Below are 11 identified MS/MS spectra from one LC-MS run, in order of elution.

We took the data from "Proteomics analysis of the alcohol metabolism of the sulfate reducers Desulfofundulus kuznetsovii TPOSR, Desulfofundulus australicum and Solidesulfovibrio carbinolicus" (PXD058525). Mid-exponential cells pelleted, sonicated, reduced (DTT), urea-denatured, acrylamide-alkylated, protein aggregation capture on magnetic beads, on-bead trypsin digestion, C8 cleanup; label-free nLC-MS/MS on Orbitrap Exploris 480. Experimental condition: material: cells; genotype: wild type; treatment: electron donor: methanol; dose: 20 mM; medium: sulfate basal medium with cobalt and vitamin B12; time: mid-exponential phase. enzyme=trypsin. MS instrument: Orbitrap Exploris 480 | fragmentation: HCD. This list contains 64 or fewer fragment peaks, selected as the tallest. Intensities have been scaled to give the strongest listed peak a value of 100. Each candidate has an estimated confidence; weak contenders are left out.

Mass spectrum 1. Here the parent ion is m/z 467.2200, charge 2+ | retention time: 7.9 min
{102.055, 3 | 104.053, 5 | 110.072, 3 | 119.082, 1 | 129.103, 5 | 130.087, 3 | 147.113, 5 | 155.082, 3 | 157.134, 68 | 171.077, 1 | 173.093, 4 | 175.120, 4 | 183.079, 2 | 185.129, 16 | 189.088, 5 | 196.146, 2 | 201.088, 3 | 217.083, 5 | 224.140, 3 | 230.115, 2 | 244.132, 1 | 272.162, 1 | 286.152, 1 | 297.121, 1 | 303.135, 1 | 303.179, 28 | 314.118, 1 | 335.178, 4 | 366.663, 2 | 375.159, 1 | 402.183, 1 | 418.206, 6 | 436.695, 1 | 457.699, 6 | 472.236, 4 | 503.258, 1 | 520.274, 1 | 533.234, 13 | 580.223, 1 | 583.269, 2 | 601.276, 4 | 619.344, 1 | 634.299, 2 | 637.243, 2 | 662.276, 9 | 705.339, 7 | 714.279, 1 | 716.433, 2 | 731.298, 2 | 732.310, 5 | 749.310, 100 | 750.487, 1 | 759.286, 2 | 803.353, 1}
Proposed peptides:
- AISEDDQR 0.99
Calculated monoisotopic mass: 932.4199 Da
Protein: Ribosome-recycling factor (frr, A0A4P6HIY7)
Peak annotations: 102.055 is imm E, 157.134 is a_2, 175.120 is y_1, 185.129 is b_2, 189.088 is SE-CO internal, 217.083 is SE internal, 272.162 is b_3, 286.152 is y_2-NH3, 303.179 is y_2, 375.159 is y_6++, 418.206 is y_3, 533.234 is y_4, 662.276 is y_5, 731.298 is y_6-H2O, 749.310 is y_6
Further peaks fit a co-eluting peptide: EAMEHGMK, 2+, precursor 466.70. Ions: 147.113 is y_1, 201.088 is b_2, 335.178 is y_3, 472.236 is y_4, 601.276 is y_5, 803.353 is y_7

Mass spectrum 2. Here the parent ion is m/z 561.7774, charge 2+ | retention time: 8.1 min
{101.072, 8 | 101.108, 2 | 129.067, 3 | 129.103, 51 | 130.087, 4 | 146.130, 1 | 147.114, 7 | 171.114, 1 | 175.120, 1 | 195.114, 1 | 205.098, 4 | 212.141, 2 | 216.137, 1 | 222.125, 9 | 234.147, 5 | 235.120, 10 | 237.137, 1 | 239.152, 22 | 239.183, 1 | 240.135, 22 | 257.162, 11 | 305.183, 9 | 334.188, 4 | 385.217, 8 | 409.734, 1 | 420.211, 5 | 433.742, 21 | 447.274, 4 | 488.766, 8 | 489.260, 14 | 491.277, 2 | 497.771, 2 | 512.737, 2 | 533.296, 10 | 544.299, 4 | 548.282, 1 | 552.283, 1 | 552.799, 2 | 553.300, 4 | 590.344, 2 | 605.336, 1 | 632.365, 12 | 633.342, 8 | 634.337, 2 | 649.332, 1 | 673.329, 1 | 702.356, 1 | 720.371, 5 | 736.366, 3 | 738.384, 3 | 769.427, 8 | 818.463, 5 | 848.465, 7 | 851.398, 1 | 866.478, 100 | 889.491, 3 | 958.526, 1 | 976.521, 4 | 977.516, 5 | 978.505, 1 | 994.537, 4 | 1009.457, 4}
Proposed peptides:
- IGTDSTGQSTR 0.90
Calculated monoisotopic mass: 1121.5313 Da
Protein: Uncharacterized protein (C3Y92_04610, A0A4V0YQJ9)
Peak annotations: 101.072 is imm Q, 171.114 is b_2, 175.120 is y_1, 548.282 is y_5, 649.332 is y_6, 736.366 is y_7, 851.398 is y_8, 1009.457 is y_10
Further peaks fit a co-eluting peptide: KQPHVIDASK, 2+, precursor 561.82. Ions: 147.114 is y_1, 234.147 is y_2, 257.162 is b_2, 305.183 is y_3, 420.211 is y_4, 491.277 is b_4, 533.296 is y_5, 590.344 is b_5, 632.365 is y_6, 769.427 is y_7, 818.463 is b_7, 866.478 is y_8, 889.491 is b_8, 976.521 is b_9, 994.537 is y_9

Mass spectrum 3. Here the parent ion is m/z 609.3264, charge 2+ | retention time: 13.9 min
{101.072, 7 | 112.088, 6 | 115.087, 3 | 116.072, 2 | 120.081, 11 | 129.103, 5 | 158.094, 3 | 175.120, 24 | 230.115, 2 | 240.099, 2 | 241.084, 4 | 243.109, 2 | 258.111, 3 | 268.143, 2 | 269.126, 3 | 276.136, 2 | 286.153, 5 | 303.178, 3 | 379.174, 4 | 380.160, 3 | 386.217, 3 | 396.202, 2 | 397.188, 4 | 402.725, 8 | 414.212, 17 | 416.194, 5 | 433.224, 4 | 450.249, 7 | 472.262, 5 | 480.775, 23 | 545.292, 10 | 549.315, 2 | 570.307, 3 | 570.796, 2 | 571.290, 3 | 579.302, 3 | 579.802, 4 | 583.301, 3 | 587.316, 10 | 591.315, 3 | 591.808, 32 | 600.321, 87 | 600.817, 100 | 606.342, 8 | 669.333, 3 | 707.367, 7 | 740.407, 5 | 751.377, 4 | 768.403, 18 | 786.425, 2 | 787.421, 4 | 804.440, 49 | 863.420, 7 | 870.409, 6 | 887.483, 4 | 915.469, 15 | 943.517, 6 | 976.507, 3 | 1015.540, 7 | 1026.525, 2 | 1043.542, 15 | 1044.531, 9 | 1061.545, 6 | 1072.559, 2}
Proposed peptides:
- QERPTGVFQR 0.99
Calculated monoisotopic mass: 1216.6313 Da
Protein: Hsp20/alpha crystallin family protein (C3Y92_04345, A0A4V0YQJ4)
Peak annotations: 101.072 is a_1, 112.088 is imm R-NH3, 120.081 is imm F, 158.094 is y_1-NH3, 175.120 is y_1, 230.115 is a_2, 240.099 is b_2-H2O, 241.084 is b_2-NH3, 258.111 is b_2, 276.136 is FQ internal, 286.153 is y_2-NH3, 303.178 is y_2, 386.217 is a_3, 396.202 is b_3-H2O, 397.188 is b_3-NH3, 402.725 is y_7++, 414.212 is b_3, 433.224 is y_3-NH3, 450.249 is y_3, 472.262 is y_8-NH3++, 480.775 is y_8++, 545.292 is y_9++, 549.315 is y_4, 600.321 is precursor-H2O++, 600.817 is precursor-NH3++, 606.342 is y_5, 669.333 is b_6, 740.407 is a_7, 751.377 is b_7-NH3, 768.403 is b_7, 786.425 is y_7-H2O, 787.421 is y_7-NH3, 804.440 is y_7, 887.483 is a_8, 915.469 is b_8, 943.517 is y_8-NH3, 1015.540 is a_9, 1043.542 is b_9, 1072.559 is y_9-NH3

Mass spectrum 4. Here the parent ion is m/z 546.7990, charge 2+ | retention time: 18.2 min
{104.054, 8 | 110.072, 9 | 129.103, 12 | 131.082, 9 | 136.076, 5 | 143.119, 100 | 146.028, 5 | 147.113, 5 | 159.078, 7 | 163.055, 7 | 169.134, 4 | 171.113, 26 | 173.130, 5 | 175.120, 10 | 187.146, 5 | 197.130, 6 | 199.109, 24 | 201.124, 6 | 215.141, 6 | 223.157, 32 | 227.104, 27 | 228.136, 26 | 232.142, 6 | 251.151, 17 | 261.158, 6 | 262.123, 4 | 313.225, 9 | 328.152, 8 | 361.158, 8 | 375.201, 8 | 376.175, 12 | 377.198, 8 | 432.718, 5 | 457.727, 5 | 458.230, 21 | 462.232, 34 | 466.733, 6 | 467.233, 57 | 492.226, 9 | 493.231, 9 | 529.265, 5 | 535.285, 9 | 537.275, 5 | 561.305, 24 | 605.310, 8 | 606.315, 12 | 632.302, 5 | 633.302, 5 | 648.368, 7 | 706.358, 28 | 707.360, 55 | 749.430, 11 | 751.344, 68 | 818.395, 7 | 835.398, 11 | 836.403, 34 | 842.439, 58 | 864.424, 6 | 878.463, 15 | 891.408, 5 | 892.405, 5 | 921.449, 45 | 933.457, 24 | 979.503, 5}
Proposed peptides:
- LTETLSVSSR 0.90
Calculated monoisotopic mass: 1091.5823 Da
Protein: Methyl-accepting chemotaxis protein (C3Y92_00165, A0A4P6HIY5)
Peak annotations: 175.120 is y_1, 187.146 is a_2, 197.130 is b_2-H2O, 215.141 is b_2, 535.285 is y_5, 648.368 is y_6, 749.430 is y_7, 878.463 is y_8, 979.503 is y_9

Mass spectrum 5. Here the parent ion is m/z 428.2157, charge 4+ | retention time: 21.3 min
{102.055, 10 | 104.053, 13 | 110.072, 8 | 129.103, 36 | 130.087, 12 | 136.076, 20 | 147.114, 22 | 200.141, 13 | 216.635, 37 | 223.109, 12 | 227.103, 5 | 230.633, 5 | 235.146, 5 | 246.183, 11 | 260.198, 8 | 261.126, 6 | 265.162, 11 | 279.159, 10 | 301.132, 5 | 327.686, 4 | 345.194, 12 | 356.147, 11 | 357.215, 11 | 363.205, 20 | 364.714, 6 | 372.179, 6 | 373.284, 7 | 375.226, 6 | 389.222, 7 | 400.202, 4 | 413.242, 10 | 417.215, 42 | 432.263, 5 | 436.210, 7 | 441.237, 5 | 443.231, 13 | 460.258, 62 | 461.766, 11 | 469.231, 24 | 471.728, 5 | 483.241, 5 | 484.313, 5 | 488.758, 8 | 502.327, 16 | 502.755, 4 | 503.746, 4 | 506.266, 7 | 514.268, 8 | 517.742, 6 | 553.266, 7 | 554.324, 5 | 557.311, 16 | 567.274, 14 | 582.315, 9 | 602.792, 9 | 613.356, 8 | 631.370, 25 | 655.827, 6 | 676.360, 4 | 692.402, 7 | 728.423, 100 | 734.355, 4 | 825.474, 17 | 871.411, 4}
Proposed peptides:
- VYHLDRGYEAMEVK 0.99
Calculated monoisotopic mass: 1708.8243 Da
Protein: UDP-N-acetylglucosamine 1-carboxyvinyltransferase (murA, A0A4P6HJN1)
Peak annotations: 102.055 is imm E, 104.053 is imm M, 110.072 is imm H, 129.103 is y_1-H2O, 130.087 is y_1-NH3, 136.076 is imm Y, 147.114 is y_1, 235.146 is a_2, 246.183 is y_2, 357.215 is y_3-H2O, 375.226 is y_3, 400.202 is b_3, 483.241 is y_12+++, 502.755 is b_8++, 506.266 is y_4, 567.274 is b_9++, 602.792 is b_10++, 655.827 is y_11++
Further peaks fit a co-eluting peptide: AKYPPPEELIK, 3+, precursor 428.91. Ions: 200.141 is b_2, 260.198 is y_2, 363.205 is b_3, 373.284 is y_3, 460.258 is b_4, 502.327 is y_4, 557.311 is b_5, 631.370 is y_5, 728.423 is y_6, 825.474 is y_7

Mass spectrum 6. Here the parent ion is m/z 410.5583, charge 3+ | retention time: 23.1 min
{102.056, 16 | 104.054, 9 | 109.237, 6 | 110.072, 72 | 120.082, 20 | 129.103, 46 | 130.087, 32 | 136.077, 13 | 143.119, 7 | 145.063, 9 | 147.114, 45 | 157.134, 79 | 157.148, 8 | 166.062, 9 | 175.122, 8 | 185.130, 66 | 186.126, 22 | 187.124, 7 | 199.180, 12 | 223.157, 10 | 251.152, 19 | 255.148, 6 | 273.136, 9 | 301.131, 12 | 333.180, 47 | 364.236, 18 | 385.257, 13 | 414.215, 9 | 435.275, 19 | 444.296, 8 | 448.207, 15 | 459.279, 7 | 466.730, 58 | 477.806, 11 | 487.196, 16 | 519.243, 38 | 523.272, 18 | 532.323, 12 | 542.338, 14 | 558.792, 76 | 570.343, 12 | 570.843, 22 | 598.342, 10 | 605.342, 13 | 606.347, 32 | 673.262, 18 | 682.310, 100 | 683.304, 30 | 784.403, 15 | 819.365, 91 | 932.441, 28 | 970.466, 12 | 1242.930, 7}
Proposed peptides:
- IALLHYADGEK 0.99
Calculated monoisotopic mass: 1228.6452 Da
Peak annotations: 102.056 is imm E, 110.072 is imm H, 129.103 is y_1-H2O, 130.087 is y_1-NH3, 136.077 is imm Y, 147.114 is y_1, 157.134 is a_2, 185.130 is b_2, 223.157 is LH-CO internal, 251.152 is LH internal, 273.136 is HY-CO internal, 301.131 is HY internal, 333.180 is y_3, 364.236 is LLH internal, 414.215 is LHY internal, 435.275 is ALLH internal, 448.207 is y_4, 466.730 is y_8++, 487.196 is HYAD internal, 519.243 is y_5, 523.272 is y_9++, 558.792 is y_10++, 682.310 is y_6, 819.365 is y_7

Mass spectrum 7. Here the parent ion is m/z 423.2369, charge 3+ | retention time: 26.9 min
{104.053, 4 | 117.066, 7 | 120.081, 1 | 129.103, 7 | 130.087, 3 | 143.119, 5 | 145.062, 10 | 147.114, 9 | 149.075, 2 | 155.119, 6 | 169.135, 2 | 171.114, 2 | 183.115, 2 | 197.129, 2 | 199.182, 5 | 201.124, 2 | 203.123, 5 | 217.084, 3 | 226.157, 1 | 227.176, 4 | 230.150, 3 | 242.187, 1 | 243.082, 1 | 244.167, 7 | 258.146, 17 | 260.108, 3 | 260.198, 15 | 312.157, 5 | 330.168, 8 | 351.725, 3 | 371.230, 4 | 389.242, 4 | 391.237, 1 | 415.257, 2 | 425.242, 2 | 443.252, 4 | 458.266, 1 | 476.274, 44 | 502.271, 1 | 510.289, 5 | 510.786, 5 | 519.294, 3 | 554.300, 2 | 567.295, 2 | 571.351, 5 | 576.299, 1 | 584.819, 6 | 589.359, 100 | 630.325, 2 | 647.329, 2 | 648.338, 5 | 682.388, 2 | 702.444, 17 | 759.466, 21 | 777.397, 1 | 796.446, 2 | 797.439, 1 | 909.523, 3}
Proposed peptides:
- VMQLNKYFPK 0.90
Calculated monoisotopic mass: 1266.6795 Da
Protein: Heterodisulfide reductase subunit A (C3Y92_17700, A0A4P6I4P8)
Peak annotations: 104.053 is imm M, 120.081 is imm F, 129.103 is y_1-H2O, 130.087 is y_1-NH3, 147.114 is y_1, 203.123 is a_2, 226.157 is y_2-H2O, 244.167 is y_2, 391.237 is y_3, 510.786 is y_8-NH3++, 519.294 is y_8++, 554.300 is y_4, 576.299 is y_9-NH3++, 584.819 is y_9++, 682.388 is y_5, 796.446 is y_6, 909.523 is y_7

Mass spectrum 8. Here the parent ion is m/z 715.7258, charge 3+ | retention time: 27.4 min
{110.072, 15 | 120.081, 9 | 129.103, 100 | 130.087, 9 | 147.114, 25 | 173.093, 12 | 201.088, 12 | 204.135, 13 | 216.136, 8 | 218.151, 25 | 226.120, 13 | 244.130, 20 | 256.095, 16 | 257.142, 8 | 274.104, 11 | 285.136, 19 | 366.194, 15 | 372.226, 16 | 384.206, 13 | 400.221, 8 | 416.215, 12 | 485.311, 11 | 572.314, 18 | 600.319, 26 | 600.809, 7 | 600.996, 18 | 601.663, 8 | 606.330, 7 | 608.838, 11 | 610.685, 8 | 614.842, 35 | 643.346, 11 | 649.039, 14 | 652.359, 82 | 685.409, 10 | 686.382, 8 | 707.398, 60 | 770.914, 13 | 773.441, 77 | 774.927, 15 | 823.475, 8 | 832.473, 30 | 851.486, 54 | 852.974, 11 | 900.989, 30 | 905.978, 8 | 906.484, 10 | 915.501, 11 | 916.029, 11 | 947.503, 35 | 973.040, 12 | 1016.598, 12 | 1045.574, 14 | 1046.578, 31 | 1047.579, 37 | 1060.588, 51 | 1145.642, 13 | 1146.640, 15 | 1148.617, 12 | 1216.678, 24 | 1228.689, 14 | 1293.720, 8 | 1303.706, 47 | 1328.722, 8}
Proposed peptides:
- AEDKGVPVIVVRDDTFSVAK 0.90
Calculated monoisotopic mass: 2144.1477 Da
Protein: AAA domain-containing protein (C3Y92_09495, A0A4P6HJQ3)
Peak annotations: 120.081 is imm F, 129.103 is y_1-H2O, 130.087 is y_1-NH3, 147.114 is y_1, 173.093 is a_2, 201.088 is b_2, 218.151 is y_2, 384.206 is y_7++, 400.221 is DKGV internal, 649.039 is y_18+++, 773.441 is y_14++, 851.486 is y_16++, 905.978 is b_17-H2O++, 906.484 is b_17-H2O++ iso1, 973.040 is y_18++
Further peaks fit a co-eluting peptide: KSGVLDFLRPDGK, 2+, precursor 716.41. Ions: 204.135 is y_2, 216.136 is b_2, 372.226 is b_4, 416.215 is y_4, 485.311 is b_5, 572.314 is y_5, 832.473 is y_7, 947.503 is y_8, 1016.598 is b_9, 1060.588 is y_9, 1216.678 is y_11, 1303.706 is y_12

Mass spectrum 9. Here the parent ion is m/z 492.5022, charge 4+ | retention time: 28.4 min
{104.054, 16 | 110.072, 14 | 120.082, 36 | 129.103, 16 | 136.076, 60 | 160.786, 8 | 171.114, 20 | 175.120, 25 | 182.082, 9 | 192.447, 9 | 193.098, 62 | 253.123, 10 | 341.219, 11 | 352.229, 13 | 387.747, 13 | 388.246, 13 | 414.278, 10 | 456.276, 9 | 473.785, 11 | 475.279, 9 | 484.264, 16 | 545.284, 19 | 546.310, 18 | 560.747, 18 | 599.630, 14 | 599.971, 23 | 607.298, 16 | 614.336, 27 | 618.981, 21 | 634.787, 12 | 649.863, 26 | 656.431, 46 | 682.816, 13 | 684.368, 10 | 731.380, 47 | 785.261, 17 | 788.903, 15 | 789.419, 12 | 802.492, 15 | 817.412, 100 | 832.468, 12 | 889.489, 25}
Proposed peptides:
- LGYGDYAHREAFAELVR 0.90
Calculated monoisotopic mass: 1965.9697 Da
Protein: Chaperone protein HtpG (htpG, A0A4P6HHB8)
Peak annotations: 110.072 is imm H, 120.082 is imm F, 136.076 is imm Y, 171.114 is b_2, 175.120 is y_1, 545.284 is y_14+++, 599.630 is y_15+++, 614.336 is y_10++, 649.863 is y_11++, 731.380 is y_12++, 788.903 is y_13++, 817.412 is y_14++

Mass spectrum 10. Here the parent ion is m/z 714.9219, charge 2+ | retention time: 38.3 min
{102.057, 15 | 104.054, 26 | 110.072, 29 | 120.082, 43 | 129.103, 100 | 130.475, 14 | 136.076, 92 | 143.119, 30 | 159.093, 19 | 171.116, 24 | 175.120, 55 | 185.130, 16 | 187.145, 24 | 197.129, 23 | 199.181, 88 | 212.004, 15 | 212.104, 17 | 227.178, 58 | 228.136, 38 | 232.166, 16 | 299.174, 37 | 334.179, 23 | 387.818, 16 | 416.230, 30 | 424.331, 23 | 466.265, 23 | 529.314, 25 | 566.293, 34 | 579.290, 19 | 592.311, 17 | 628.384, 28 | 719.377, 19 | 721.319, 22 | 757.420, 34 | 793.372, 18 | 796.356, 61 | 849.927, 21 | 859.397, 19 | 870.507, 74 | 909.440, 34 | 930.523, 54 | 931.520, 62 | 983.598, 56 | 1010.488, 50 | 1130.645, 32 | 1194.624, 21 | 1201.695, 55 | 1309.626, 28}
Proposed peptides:
- VQAFIIEVLPSGR 0.99
Calculated monoisotopic mass: 1427.8136 Da
Protein: Transcription termination/antitermination protein NusA (nusA, A0A4P6HLR2)
Peak annotations: 102.057 is imm E, 120.082 is imm F, 175.120 is y_1, 228.136 is b_2, 299.174 is b_3, 416.230 is y_4, 529.314 is y_5, 628.384 is y_6, 757.420 is y_7, 870.507 is y_8, 983.598 is y_9, 1130.645 is y_10, 1201.695 is y_11
Further peaks fit a co-eluting peptide: LLASFDGKDAITLDDIYDR, 3+, precursor 714.37. Ions: 227.178 is b_2, 566.293 is y_4, 796.356 is y_6, 909.440 is y_7, 1010.488 is y_8

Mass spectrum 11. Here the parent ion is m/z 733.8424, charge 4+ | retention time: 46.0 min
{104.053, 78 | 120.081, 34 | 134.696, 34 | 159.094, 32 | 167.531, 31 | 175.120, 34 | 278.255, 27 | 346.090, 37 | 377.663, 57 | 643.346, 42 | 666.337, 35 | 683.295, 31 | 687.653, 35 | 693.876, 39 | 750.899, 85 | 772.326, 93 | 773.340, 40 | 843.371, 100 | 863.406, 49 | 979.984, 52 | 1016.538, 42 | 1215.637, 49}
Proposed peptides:
- HEEGFTAAMDDDLNTAQAMGHVFGLVR 0.90
Calculated monoisotopic mass: 2931.3280 Da
Protein: Cysteine--tRNA ligase (cysS, A0A4P6HKR2)
Peak annotations: 104.053 is imm M, 120.081 is imm F, 175.120 is y_1, 346.090 is DDD internal, 377.663 is b_7-H2O++, 643.346 is y_12++, 693.876 is y_13++, 750.899 is y_14++, 772.326 is b_7, 843.371 is b_8, 979.984 is y_18++